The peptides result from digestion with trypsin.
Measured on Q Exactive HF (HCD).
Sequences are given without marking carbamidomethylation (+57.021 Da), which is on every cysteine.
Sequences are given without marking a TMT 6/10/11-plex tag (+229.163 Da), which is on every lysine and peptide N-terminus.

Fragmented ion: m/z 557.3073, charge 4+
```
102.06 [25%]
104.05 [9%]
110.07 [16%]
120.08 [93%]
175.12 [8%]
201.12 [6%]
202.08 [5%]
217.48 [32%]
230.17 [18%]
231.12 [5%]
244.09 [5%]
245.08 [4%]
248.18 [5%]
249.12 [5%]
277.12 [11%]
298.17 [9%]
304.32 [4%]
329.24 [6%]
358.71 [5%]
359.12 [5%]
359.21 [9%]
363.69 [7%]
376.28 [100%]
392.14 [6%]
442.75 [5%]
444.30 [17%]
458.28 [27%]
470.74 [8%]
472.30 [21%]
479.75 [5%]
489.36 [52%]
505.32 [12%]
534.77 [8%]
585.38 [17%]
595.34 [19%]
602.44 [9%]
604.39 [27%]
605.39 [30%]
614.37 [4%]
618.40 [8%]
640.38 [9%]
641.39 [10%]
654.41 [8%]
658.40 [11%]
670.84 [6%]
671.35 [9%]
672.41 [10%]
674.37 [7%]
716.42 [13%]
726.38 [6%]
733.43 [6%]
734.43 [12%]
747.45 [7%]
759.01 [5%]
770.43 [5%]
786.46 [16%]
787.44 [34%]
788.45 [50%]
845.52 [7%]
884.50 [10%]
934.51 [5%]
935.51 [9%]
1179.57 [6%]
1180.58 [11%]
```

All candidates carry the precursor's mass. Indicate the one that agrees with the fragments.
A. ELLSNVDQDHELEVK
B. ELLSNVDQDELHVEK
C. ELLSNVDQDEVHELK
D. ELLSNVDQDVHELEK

The answer is D, ELLSNVDQDVHELEK.

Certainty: 0.99
Assignments: 102.06 Imm-E | 110.07 Imm-H | 230.17 cleaved tag | 359.12 internal DQD | 359.21 b1 | 376.28 y1 | 442.75 y5(2+) | 444.30 a2 | 472.30 b2 | 505.32 y2 | 585.38 b3 | 618.40 y3 | 654.41 b4-18 | 671.35 y9(2+) | 672.41 b4 | 747.45 y4 | 786.46 b5 | 884.50 y5 | 934.51 y14(2+)
Further peaks fit a co-eluting peptide: VEVTEFEDIK [z=3] - 458.28 b2 | 489.36 y2 | 604.39 y3 | 658.40 b4 | 733.43 y4 | 787.44 b5